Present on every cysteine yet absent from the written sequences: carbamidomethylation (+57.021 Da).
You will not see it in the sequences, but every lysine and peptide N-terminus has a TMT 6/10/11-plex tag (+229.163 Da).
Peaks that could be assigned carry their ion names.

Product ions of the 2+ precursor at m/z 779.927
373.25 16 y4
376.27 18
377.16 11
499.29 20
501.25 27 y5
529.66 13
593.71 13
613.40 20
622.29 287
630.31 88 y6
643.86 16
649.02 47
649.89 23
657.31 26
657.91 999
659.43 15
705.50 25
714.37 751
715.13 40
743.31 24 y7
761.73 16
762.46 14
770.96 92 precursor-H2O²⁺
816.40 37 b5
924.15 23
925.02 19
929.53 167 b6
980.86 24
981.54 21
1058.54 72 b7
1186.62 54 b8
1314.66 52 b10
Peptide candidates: {"ETQDLIEQGALL": "90%"}
Chemical formula: C65[13C]4H116N15[15N]O24
Calculated mass: 1557.8453 Da
From protein: Exocyst complex component 3 (Exoc3, Q62825)
Location: 138-149
Species: Rattus norvegicus
Termini: one end was not made by the enzyme

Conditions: Source species: Rattus norvegicus. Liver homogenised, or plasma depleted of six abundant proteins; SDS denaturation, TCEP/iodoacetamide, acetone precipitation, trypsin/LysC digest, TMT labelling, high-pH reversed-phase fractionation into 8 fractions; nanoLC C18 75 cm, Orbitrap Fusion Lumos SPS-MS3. Sample conditions: strain: Han Wistar (RjHan:WI); time: 12 weeks on diet; diet: CDAA and CSAA animals mixed in one TMT plex. Proteolytic enzyme: trypsin. Note that the data were acquired on Orbitrap Fusion Lumos with CID fragmentation. Expect fragment mass errors of up to 0.5 m/z.